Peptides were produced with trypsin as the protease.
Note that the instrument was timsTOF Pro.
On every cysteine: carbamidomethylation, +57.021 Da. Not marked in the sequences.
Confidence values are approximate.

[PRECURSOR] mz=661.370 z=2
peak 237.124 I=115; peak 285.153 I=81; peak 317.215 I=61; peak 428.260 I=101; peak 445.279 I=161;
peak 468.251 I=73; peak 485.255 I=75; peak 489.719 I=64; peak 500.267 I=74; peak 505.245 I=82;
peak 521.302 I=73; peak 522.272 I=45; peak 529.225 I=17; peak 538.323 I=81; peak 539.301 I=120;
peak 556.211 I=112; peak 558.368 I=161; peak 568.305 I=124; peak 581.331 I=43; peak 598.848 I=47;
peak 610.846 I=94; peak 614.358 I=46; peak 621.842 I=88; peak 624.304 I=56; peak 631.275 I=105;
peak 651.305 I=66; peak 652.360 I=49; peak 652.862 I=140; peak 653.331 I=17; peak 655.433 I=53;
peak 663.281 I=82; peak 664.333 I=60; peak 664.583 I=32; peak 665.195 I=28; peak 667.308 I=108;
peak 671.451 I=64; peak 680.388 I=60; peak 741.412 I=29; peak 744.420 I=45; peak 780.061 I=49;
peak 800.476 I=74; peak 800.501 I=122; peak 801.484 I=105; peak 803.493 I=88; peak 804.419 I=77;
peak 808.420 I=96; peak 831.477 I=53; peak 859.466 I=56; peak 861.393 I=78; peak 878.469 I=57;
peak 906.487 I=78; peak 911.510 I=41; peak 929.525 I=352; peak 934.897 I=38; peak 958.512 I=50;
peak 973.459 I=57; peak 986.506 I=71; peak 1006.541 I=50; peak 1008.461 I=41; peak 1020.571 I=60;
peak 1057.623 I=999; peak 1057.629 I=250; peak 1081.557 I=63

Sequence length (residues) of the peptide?
It contains 11 residues.

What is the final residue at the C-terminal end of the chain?
K = lysine.

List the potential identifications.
{"TYKEEILQVAK": "high, 99%"}

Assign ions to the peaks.
317.215 → y3 +VAK
445.279 → y4 +Q
558.368 → y5 +L
671.451 → y6 +I
800.476 → y7 +E
929.525 → y8 +E
1057.623 → y9 +K
610.846 → y10^2 +Y
651.305 → b5
911.510 → y8-H2O
859.466 → b7-H2O
237.124 → a2
652.360 → p-H2O^2
652.862 → p-NH3^2
500.267 → int(KEEI)